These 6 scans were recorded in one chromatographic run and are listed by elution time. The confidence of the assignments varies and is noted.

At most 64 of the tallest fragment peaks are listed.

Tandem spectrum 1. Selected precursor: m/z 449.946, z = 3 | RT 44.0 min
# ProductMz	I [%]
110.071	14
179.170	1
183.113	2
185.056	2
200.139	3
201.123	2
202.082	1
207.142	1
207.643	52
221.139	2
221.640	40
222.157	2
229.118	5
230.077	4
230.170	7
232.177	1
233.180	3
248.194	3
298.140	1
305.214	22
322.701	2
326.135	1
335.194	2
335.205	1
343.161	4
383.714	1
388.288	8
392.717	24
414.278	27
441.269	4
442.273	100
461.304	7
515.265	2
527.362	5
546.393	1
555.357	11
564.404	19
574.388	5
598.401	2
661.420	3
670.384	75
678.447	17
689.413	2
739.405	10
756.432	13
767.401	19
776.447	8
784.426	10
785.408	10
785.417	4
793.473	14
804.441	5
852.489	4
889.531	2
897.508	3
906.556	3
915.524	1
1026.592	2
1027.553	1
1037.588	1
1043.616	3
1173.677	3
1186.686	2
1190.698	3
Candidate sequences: none found

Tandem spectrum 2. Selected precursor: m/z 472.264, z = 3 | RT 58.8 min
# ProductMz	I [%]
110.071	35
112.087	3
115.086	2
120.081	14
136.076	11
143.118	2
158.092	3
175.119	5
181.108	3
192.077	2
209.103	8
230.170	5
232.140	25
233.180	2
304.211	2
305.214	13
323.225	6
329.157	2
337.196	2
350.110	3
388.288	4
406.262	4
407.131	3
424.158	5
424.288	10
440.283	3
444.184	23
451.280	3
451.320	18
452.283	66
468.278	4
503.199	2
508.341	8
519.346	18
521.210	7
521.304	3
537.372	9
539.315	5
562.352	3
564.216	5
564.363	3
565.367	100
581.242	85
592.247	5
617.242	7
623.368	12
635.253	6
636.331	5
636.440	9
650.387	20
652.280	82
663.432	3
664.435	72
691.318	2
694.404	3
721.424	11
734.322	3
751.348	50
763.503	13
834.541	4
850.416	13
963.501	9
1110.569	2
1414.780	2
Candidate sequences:
1) (+304.21)-FLVVAHDD(-18.01)GR | 70%
2) (+304.21)-FLVVAHD(-18.01)DGR | 20%
Too few site-determining ions to place the modification firmly.
Protein's organism: Rattus norvegicus
Peak assignments (first sequence):
110.071 imm. H
112.087 imm. R-NH3
120.081 imm. F
158.092 y1-NH3
175.119 y1
181.108 internal-AH-CO
209.103 internal-AH
232.140 y2
305.214 tag ion
329.157 y3
350.110 internal-HDD(-18.01)
407.131 internal-HDD(-18.01)G
424.288 a1
444.184 y4
452.283 b1
537.372 a2
564.216 y5-NH3
565.367 b2
581.242 y5
635.253 y6-NH3
636.440 a3
652.280 y6
664.435 b3
734.322 y7-NH3
751.348 y7
763.503 b4
834.541 b5
850.416 y8
963.501 y9
1414.780 precursor

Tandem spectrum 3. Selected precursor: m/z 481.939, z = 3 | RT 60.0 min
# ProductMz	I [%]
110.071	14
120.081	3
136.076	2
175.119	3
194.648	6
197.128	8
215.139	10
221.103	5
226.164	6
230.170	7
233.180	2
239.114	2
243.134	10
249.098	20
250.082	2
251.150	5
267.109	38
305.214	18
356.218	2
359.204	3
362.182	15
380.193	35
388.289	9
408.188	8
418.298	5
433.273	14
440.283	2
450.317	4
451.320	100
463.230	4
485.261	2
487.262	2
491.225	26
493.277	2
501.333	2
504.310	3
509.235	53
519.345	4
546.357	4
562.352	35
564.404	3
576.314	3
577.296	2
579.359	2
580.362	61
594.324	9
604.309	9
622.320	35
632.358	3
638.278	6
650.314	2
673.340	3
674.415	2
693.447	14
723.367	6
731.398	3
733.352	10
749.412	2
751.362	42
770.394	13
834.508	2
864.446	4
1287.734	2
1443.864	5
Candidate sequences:
1) EHLEIELEK(+304.21) | 99%
Chemical formula: C58[13C]7H107N13[15N]2O21
Protein's organism: Rattus norvegicus
Peak assignments:
110.071 imm. H
215.139 internal-LE-CO
226.164 y1²⁺
239.114 a2
243.134 internal-LE
249.098 b2-H2O
251.150 internal-HL
267.109 b2
305.214 tag ion
356.218 internal-LEI
362.182 b3-H2O
380.193 b3
451.320 y1
485.261 internal-LEIE
491.225 b4-H2O
493.277 internal-HLEI
509.235 b4
562.352 y2-H2O
580.362 y2
594.324 a5
604.309 b5-H2O
622.320 b5
693.447 y3
723.367 a6
733.352 b6-H2O
751.362 b6
864.446 b7

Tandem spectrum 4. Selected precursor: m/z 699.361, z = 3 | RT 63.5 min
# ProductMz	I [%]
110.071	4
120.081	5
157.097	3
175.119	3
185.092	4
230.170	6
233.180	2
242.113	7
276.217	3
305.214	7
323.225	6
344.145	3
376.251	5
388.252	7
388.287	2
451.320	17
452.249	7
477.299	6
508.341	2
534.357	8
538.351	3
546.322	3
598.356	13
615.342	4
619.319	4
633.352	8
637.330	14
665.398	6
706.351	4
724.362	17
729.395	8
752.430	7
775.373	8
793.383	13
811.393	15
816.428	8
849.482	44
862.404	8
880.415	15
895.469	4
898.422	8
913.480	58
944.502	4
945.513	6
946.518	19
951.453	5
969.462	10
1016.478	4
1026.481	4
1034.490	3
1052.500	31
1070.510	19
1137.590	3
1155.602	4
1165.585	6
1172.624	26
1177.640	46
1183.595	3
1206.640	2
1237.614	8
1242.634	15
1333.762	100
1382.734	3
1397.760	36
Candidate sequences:
1) (+304.21)-ATC(+57.02)SSSATLPSMM(+15.99)K(+304.21) | 98%
Chemical formula: C74[13C]14H152N18[15N]4O29S3
Protein's organism: Rattus norvegicus
Specificity: one end was not made by the enzyme
Peak assignments:
305.214 tag ion
376.251 b1
451.320 y1
477.299 b2
534.357 y2-CH4SO
598.356 y2
619.319 b3-H2O
637.330 b3
665.398 y3-CH4SO
706.351 b4-H2O
724.362 b4
729.395 y3
752.430 y4-CH4SO
793.383 b5-H2O
811.393 b5
816.428 y4
849.482 y5-CH4SO
880.415 b6-H2O
895.469 y5-H2O
898.422 b6
913.480 y5
951.453 b7-H2O
969.462 b7
1052.500 b8-H2O
1070.510 b8
1155.602 a9
1165.585 b9-H2O
1183.595 b9

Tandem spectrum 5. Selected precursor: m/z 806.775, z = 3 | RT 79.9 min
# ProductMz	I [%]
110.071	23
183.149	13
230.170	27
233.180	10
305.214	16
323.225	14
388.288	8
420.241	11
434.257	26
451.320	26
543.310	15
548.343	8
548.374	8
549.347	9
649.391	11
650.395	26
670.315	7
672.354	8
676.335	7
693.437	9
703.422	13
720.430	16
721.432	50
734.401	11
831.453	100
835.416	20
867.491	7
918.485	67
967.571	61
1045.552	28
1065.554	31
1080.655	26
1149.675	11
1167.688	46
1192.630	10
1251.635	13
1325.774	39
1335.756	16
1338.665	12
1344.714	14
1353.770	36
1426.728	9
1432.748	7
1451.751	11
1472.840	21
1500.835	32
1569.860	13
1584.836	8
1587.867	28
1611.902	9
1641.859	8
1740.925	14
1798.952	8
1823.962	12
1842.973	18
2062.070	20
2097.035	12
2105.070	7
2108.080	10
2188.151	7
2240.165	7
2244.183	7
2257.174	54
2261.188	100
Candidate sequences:
1) (+304.21)-DK(+304.21)DISWFSPN(-17.03)GEK(+304.21) | 70%
Peak assignments:
305.214 tag ion
420.241 b1
451.320 y1
734.401 y4
831.453 y5
918.485 y6
967.571 b3
1065.554 y7
1080.655 b4
1149.675 b5-H2O
1167.688 b5
1251.635 y8
1325.774 a6
1335.756 b6-H2O
1338.665 y9
1353.770 b6
1451.751 y10
1472.840 a7
1500.835 b7
1569.860 b8-H2O
1587.867 b8

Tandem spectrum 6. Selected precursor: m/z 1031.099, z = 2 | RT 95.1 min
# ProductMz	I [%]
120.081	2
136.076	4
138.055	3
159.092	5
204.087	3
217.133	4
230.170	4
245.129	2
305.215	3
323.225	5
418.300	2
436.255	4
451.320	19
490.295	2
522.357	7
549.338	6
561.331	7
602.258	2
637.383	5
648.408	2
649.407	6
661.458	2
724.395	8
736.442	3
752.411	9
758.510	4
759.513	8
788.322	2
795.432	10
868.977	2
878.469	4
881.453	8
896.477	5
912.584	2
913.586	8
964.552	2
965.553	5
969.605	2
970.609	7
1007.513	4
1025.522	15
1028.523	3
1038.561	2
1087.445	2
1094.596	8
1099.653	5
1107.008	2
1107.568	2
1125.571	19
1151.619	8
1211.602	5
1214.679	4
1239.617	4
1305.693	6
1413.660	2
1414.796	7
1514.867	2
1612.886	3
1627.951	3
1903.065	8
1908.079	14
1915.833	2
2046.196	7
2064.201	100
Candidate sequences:
1) (+304.21)-MLVSLDEGPGPPIK(+304.21) | 90%
Chemical formula: C81[13C]14H159N17[15N]4O26S
Specificity: one end was not made by the enzyme
Peak assignments:
305.215 tag ion
436.255 b1
451.320 y1
549.338 b2
648.408 b3
661.458 y3
758.510 y4
912.584 y6
969.605 y7

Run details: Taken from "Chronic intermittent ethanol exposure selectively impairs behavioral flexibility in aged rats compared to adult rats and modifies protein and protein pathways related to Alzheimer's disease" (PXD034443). The sample was taken from Rattus norvegicus. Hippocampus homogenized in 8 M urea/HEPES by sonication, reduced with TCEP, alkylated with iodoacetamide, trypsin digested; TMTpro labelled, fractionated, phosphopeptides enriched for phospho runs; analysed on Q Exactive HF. Sample details: material: hippocampus; time: young adult (8 weeks old at start); tmt mix: ethanol gavage and water gavage rats; fraction: 8. Enzyme: trypsin. Acquired on Q Exactive HF.